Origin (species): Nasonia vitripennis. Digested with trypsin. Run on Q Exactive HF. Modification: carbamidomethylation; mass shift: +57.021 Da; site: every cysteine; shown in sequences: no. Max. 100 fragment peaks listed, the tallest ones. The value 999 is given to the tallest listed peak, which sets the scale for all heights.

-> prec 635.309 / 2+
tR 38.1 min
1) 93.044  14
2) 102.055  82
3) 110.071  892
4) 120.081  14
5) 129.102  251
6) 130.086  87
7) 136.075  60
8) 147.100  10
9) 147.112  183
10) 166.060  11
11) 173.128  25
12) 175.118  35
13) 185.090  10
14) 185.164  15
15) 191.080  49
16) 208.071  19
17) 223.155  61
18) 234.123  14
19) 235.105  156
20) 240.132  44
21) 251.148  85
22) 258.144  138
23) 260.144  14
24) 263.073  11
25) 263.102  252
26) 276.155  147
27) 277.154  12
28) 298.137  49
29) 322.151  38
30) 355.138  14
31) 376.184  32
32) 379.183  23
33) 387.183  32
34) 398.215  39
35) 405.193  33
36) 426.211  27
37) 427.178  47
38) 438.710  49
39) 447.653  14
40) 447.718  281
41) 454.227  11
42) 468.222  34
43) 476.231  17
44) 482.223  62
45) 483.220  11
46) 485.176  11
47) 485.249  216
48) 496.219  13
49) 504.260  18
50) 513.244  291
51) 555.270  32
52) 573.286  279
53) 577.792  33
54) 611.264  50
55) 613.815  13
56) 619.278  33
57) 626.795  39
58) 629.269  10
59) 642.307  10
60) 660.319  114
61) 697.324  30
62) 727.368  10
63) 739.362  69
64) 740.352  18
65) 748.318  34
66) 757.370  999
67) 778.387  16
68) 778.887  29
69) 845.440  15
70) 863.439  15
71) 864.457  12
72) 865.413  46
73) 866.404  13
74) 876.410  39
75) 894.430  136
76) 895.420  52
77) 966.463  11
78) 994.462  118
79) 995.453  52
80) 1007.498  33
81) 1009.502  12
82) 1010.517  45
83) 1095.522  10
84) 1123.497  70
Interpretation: DFLHPSPAEEK (99%)
Formula: C57H84N14O19
Calculated mass: 1268.6037 Da
Cleavages seen: 10 of 10
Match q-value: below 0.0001
Protein match: 40S ribosomal protein S27 (A0A7M7ISK7)
Organism: Nasonia vitripennis
Ion assignments: 102.055: immonium E; 110.071: immonium H; 120.081: immonium F; 129.102: y1-18; 130.086: y1-17; 147.112: y1; 185.090: internal-PS; 223.155: internal-LH-28; 235.105: a2; 251.148: internal-LH; 258.144: y2-18; 263.102: b2; 276.155: y2; 298.137: internal-PAE; 322.151: y6-17(2+); 376.184: b3; 379.183: y7(2+); 387.183: y3-18; 398.215: internal-FLH; 405.193: y3; 427.178: internal-PAEE; 438.710: y8-18(2+); 447.718: y8(2+); 476.231: y4; 482.223: internal-PSPAE; 485.249: a4; 504.260: y9(2+); 513.244: b4; 555.270: y5-18; 573.286: y5; 577.792: y10(2+); 611.264: internal-PSPAEE; 626.795: precursor-17(2+); 642.307: y6-18; 660.319: y6; 697.324: b6; 739.362: y7-18; 740.352: y7-17; 757.370: y7; 865.413: b8; 876.410: y8-18; 894.430: y8; 966.463: a9; 994.462: b9; 1007.498: y9; 1123.497: b10